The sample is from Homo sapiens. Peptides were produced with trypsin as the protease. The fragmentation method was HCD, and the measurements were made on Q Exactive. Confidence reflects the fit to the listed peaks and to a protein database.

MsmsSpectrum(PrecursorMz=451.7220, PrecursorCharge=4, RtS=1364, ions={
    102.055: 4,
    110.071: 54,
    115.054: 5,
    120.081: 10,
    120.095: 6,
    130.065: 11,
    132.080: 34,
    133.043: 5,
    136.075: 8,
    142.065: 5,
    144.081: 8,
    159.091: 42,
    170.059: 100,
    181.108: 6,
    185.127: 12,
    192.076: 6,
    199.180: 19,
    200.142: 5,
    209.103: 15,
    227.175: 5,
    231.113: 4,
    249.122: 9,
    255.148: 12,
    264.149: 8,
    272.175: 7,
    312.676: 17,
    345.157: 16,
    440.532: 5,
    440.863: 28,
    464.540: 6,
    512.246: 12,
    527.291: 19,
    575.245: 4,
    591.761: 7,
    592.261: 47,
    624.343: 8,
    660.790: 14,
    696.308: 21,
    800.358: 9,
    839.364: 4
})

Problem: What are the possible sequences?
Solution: WLLAHC(cam)GR(+10)PQTEC(cam)R(+10) (99%)

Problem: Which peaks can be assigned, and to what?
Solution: 110.071 immonium H; 592.261 y9(2+); 159.091 immonium W; 440.863 y10(3+); 696.308 y11(2+); 199.180 LL-CO internal; 345.157 y2; 209.103 AH internal; 660.790 y10(2+); 512.246 y8(2+); 185.127 y1; 800.358 y6; 272.175 a2; 181.108 AH-CO internal; 464.540 y11(3+); 133.043 immonium C(cam); 227.175 LL internal; 102.055 immonium E; 575.245 y4

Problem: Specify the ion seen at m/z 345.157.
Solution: The ion y2 accounts for m/z 345.157: the last 2 residues (CR), charge 1+.

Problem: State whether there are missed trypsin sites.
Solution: No missed cleavages.

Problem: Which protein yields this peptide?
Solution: DNA-dependent protein kinase catalytic subunit (PRKDC, P78527), residues 1171 to 1184.

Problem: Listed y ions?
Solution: y1, y2, y4, y6, y8, y9, y10 and y11.